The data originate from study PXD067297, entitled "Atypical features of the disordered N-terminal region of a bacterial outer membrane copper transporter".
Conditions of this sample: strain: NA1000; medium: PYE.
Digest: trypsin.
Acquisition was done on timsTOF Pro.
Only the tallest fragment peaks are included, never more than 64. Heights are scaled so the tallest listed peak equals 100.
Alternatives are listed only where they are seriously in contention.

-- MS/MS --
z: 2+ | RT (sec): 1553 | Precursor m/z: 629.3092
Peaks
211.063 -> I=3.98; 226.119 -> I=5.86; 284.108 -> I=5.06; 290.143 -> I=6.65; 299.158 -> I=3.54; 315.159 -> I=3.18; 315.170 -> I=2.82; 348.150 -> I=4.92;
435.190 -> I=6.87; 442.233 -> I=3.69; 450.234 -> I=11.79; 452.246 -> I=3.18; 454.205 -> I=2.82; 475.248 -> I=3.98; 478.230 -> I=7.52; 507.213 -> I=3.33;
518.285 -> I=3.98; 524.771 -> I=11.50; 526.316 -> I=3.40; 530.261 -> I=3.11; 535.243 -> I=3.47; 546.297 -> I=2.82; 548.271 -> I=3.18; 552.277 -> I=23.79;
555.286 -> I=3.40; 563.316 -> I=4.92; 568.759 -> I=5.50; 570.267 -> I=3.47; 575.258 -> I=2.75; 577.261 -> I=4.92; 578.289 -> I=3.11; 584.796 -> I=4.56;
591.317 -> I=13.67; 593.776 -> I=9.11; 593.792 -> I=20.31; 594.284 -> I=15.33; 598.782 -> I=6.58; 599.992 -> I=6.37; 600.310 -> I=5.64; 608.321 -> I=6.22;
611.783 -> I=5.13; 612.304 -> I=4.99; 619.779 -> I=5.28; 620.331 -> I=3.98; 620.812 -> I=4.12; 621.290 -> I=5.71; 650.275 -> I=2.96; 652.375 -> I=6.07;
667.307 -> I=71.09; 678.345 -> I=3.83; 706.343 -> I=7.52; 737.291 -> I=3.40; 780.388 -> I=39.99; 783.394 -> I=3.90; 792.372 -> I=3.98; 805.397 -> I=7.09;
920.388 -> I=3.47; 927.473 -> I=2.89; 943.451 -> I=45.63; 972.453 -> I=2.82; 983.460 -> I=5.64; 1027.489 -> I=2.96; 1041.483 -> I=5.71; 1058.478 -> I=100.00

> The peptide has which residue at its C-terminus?
Arginine (R)

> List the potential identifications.
AKDYLDVYDR, probability 0.99

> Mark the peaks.
290.14 is y2 | 315.17 is b3 | 450.23 is a4 | 478.23 is b4 | 535.24 is y4-17 | 552.28 is y4 | 563.32 is a5 | 584.80 is y9-18^2 | 591.32 is b5 | 593.79 is y9^2 | 650.28 is y5-17 | 667.31 is y5 | 678.35 is a6 | 706.34 is b6 | 780.39 is y6 | 805.40 is b7 | 943.45 is y7 | 1058.48 is y8

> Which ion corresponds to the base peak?
Ion y8 is the peak at m/z 1058.478: the last 8 residues (DYLDVYDR), charge 1+.

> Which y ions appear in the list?
y2, y4, y5, y6, y7, y8 and y9.

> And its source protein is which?
Guanine deaminase (CCNA_02699, A0A0H3CCV3), residues 245 to 254.